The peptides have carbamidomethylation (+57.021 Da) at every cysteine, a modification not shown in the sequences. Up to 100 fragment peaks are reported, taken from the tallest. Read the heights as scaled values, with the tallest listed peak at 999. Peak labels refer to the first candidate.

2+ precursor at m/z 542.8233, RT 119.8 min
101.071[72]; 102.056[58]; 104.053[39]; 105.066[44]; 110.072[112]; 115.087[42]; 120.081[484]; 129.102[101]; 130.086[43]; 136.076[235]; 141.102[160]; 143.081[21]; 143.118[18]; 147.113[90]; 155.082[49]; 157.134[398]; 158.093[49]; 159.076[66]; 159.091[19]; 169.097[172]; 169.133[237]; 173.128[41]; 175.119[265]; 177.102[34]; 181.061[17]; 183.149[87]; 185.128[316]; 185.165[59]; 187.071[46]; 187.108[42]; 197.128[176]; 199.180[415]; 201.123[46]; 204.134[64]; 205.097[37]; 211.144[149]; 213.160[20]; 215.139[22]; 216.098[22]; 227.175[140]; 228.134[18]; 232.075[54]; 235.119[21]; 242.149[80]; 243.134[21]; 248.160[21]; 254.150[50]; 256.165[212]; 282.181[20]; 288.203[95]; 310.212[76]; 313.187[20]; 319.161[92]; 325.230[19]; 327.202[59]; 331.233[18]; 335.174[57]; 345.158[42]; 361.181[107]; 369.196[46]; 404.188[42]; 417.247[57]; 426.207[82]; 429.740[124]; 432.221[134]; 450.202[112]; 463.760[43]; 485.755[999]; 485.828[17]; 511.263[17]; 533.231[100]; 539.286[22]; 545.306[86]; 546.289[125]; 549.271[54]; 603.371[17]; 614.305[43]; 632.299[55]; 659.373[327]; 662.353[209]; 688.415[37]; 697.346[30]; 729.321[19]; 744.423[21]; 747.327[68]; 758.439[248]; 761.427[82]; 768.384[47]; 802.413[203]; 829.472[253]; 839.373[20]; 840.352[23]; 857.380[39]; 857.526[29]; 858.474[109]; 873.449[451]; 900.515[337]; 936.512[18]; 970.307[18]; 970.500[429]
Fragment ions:
102.056: Imm-E
157.134: a2
158.093: y1-NH3
175.119: y1
185.128: b2
242.149: int(AAV)
256.165: b3
288.203: y2
327.202: b4
417.247: y3
546.289: y4
659.373: y5
758.439: y6
829.472: y7
900.515: y8
Putative IDs: {"ALAAVLEELR": "99%"}
Modifications: none
Formula: C48H85N13O15
Calculated monoisotopic mass: 1083.6288 Da
Precursor mass error: +3.0 ppm
Intensity explained: 27%
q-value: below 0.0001

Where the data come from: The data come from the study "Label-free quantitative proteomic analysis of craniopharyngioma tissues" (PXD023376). The specimen is from Homo sapiens. Experimental condition: material: tumor tissue; clinical group: papillary craniopharyngioma. Enzymatic digestion was performed using trypsin. MS instrument: Q Exactive Plus | fragmentation: HCD.